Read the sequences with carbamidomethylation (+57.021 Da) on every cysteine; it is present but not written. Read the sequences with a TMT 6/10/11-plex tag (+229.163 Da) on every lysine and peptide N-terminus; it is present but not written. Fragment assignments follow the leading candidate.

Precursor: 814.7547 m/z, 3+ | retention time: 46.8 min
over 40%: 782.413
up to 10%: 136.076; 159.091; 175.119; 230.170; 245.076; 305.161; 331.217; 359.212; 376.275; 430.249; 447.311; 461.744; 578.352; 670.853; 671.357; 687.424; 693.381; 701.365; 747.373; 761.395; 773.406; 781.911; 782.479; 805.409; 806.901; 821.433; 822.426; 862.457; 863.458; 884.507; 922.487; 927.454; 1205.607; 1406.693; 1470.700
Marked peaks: 376.275 y1, 447.311 y2, 578.352 y3, 693.381 y4, 822.426 y5, 821.433 b6, 922.487 b7, 136.076 immonium Y, 230.170 tag ion
Peptide call: YTGGNVTLDELEVEDMAK
Probability: 0.90
Modified residues: only the fixed ones; Chemical formula: C100[13C]8H174N22[15N]2O37S; Monoisotopic mass: 2441.2402 Da; Explained intensity: 10%; Cleavages seen: 7 of 17; From protein: ABC transporter ATP-binding protein (DQK91_04925, A0A6P1ZK92); Residues: 389-406; Organism: Oceanidesulfovibrio marinus; Order taken from the database: Y1-V6, L8-V13

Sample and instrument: Sample organism: Oceanidesulfovibrio marinus. Recorded for this sample: run type: fraction series; strain: CS1; material: cells. Protein digestion was performed with trypsin. Recorded with HCD fragmentation (instrument: Q Exactive Plus).